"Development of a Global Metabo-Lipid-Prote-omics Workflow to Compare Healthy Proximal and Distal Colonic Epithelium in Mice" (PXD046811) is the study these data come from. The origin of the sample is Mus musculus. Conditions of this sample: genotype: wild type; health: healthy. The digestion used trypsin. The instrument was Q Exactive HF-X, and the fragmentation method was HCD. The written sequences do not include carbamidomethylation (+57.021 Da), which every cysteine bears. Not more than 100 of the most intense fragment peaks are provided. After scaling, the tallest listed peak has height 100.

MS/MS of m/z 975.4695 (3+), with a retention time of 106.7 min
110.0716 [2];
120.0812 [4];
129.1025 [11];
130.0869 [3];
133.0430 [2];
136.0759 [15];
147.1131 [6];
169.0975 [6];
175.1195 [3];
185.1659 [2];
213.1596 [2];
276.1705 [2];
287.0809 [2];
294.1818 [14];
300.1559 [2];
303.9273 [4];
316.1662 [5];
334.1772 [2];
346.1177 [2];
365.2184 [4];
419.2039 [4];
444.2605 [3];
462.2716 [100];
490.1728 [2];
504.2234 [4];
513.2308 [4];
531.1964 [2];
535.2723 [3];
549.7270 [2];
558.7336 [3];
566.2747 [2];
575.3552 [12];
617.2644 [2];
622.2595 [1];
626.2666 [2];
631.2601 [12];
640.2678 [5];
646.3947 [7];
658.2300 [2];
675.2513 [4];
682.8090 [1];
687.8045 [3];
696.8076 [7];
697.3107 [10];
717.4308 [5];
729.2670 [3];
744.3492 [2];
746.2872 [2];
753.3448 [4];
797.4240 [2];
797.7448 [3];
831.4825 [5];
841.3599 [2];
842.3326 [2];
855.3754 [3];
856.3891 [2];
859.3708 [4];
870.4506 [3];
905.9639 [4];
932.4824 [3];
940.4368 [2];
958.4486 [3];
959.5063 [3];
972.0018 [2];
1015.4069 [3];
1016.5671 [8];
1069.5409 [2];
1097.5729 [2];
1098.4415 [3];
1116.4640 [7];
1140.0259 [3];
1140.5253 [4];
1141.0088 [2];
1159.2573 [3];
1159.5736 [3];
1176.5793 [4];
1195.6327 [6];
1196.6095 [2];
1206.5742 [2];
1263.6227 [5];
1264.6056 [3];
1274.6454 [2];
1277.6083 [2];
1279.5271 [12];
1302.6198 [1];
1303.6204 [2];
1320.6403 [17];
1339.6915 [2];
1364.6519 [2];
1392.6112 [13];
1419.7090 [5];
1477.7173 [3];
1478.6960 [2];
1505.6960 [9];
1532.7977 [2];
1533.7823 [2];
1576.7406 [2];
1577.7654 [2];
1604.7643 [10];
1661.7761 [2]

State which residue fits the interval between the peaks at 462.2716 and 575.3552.
Observed difference: 113.0836. Matching residue: leucine or isoleucine (L/I). Residue mass: 113.0841.

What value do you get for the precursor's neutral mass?
Multiplying (m/z − 1.00728) by 3 gives a neutral mass of 2923.387 Da.

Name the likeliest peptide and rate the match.
- RFDFMGTCTYLLVGSCGQNAALPAFK [confident]

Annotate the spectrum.
imm(F) = 120.0812; y1-H2O = 129.1025; y1-NH3 = 130.0869; imm(C(cam)) = 133.0430; imm(Y) = 136.0759; y1 = 147.1131; internal-PA = 169.0975; internal-LV-CO = 185.1659; internal-LV = 213.1596; y2-H2O = 276.1705; y2 = 294.1818; internal-PAF = 316.1662; internal-CGQ = 346.1177; y3 = 365.2184; b3 = 419.2039; y4-H2O = 444.2605; y4 = 462.2716; b9-H2O++ = 549.7270; b9++ = 558.7336; b4 = 566.2747; y5 = 575.3552; b10-H2O++ = 631.2601; b10++ = 640.2678; y6 = 646.3947; b11-H2O++ = 687.8045; b11++ = 696.8076; b5 = 697.3107; y7 = 717.4308; b12-H2O++ = 744.3492; b12++ = 753.3448; y8 = 831.4825; b7 = 855.3754; b8 = 1015.4069; y10 = 1016.5671; b9-H2O = 1098.4415; b9 = 1116.4640; y11-NH3 = 1159.5736; y11 = 1176.5793; y12 = 1263.6227; b10 = 1279.5271; y13-H2O = 1302.6198; y13-NH3 = 1303.6204; y13 = 1320.6403; b11 = 1392.6112; y14 = 1419.7090; b12 = 1505.6960; y15 = 1532.7977; b13 = 1604.7643; b14 = 1661.7761